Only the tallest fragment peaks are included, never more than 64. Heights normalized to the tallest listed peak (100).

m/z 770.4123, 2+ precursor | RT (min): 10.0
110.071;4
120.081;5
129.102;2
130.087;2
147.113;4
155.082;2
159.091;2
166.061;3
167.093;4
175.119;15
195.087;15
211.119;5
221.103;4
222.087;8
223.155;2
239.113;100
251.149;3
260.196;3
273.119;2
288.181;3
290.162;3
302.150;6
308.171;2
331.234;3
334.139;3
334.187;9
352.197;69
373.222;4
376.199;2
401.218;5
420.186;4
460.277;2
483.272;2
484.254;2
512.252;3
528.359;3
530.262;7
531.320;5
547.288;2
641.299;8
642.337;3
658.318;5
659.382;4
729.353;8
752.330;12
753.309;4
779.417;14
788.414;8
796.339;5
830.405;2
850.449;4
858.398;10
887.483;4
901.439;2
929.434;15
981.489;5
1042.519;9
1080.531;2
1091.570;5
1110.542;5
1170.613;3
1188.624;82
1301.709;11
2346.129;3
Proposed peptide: THLPGFVEQAEALK
Confidence: 99%
Mods: none | Precursor error: +0.5 ppm | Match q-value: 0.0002 | Precursor neutral mass: 1538.810 Da | Order not shown by the fragments: T1-H2, G5-F6, E8-A10
Marked peaks:
147.113: y1 +K
260.196: y2 +L
331.234: y3 +A
460.277: y4 +E
788.414: y7 +EQA
887.483: y8 +V
1091.570: y10 +GF
1188.624: y11 +P
1301.709: y12 +L
239.113: b2 +TH
352.197: b3 +L
129.102: y1-H2O
130.087: y1-NH3
1170.613: y11-H2O
221.103: b2-H2O
334.187: b3-H2O
211.119: a2
155.082: int PG
223.155: int HL-CO
251.149: int HL
302.150: int PGF
401.218: int PGFV
530.262: int PGFVE
658.318: int PGFVEQ
110.071: immonium H
120.081: immonium F

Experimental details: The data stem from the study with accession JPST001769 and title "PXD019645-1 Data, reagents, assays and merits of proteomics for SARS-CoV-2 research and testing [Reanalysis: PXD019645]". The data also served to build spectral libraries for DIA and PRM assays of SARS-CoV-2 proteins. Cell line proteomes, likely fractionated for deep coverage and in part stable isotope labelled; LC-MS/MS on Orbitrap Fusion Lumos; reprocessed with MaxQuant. Proteolytic enzyme: trypsin. Instrument: Orbitrap Fusion Lumos.